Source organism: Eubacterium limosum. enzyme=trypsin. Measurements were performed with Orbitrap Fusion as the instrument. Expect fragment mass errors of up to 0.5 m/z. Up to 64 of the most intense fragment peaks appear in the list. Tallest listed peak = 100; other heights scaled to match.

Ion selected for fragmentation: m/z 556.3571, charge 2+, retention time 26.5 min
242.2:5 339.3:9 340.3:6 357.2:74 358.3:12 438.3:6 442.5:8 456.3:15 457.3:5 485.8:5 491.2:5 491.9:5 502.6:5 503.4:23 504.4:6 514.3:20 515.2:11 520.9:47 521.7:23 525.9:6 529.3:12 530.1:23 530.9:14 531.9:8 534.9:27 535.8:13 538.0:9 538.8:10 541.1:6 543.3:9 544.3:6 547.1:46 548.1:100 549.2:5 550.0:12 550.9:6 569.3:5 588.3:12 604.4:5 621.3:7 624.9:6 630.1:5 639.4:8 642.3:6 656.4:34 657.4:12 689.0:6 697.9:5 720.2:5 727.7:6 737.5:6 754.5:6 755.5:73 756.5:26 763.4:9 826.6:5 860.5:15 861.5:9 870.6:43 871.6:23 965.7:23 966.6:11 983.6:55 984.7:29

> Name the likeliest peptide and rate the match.
KLDVSIVPLK (confident)

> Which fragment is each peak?
b3-H2O+ or y3-H2O+ (339.3), y3+ or b3+ (357.2), b4+ or y4+ (456.3), b5+ (543.3), precursor-H2O++ (547.1), y6+ (656.4), y6+ isotope (657.4), y7+ (755.5), y7+ isotope (756.5), y8+ (870.6), y8+ isotope (871.6), b9+ (965.7), y9+ (983.6), y9+ isotope (984.7)